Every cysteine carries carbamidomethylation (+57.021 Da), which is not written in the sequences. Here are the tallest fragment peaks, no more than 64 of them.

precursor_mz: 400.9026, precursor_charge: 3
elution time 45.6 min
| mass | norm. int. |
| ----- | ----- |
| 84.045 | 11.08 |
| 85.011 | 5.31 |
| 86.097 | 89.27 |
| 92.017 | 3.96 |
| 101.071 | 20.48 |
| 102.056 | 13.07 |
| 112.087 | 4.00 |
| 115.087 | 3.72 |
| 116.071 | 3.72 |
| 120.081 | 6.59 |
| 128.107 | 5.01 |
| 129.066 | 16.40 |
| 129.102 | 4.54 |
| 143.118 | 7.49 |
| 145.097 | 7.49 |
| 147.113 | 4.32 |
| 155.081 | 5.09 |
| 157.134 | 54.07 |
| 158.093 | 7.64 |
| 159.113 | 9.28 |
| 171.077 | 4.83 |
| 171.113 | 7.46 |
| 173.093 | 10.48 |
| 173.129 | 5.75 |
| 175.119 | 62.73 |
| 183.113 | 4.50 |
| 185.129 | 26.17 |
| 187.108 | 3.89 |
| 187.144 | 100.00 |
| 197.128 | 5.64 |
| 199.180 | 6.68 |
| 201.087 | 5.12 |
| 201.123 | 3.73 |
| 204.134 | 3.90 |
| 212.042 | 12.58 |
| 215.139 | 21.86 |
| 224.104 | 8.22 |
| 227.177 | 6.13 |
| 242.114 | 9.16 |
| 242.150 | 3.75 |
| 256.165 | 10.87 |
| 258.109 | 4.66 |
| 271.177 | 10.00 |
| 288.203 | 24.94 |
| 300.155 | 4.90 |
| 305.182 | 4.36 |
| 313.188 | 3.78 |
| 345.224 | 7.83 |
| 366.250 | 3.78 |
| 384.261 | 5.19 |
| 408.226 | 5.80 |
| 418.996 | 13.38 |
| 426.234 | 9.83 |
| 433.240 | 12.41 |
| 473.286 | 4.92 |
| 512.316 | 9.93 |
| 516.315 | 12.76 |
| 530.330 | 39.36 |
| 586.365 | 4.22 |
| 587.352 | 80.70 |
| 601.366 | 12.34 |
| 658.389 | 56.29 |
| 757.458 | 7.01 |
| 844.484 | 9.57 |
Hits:
1) ALATSVGAELIR (prob. 99%)
Modifications: none | Intensity explained: 59% | Bond coverage: 9 of 11 | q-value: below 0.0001 | Source protein: AAA+ ATPase domain-containing protein (FRAAL1932, Q0RPF1) | Measured neutral mass: 1199.686 Da | Residues whose order the peaks leave open: A1-L2, E9-L10
Fragment matches: imm. E-H2O (84.045), imm. L/I (86.097), int GA-CO (101.071), imm. E (102.056), imm. R-NH3 (112.087), int GA (129.066), int AT-CO (145.097), int AT-H2O (155.081), a2 (157.134), y1-NH3 (158.093), int SV-CO (159.113), int AT (173.093), y1 (175.119), b2 (185.129), int SV (187.108), int LI-CO (199.180), int AE (201.087), int LI (227.177), b3 (256.165), int GAE (258.109), y2-NH3 (271.177), y2 (288.203), y3-NH3 (384.261), b5-H2O (426.234), y4-H2O (512.316), y4 (530.330), y5 (601.366), y6 (658.389), y7 (757.458), y8 (844.484)

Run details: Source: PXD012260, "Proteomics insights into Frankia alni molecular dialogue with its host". The sample was obtained from Frankia alni ACN14a. The sample: strain: ACN14a. The protease here was trypsin. Instrument: Q Exactive.